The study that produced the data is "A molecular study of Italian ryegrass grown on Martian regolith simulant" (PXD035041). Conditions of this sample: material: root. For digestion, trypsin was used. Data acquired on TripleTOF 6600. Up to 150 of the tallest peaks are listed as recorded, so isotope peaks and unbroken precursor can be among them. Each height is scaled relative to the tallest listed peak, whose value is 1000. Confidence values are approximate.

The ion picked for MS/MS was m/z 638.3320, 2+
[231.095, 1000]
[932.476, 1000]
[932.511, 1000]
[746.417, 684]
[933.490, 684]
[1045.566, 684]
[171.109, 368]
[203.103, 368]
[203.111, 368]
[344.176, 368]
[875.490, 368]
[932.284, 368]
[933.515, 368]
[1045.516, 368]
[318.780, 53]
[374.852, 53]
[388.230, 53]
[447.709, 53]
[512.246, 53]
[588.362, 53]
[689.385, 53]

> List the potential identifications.
TEIGEGTTVNVR
Assignment confidence: very high, 99%

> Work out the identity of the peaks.
171.109 is internal IG, 203.103 is a2, 231.095 is b2, 344.176 is b3, 388.230 is y3, 512.246 is b5-H2O, 588.362 is y5, 689.385 is y6, 746.417 is y7, 875.490 is y8, 932.476 is y9, 933.490 is y9 isotope, 1045.566 is y10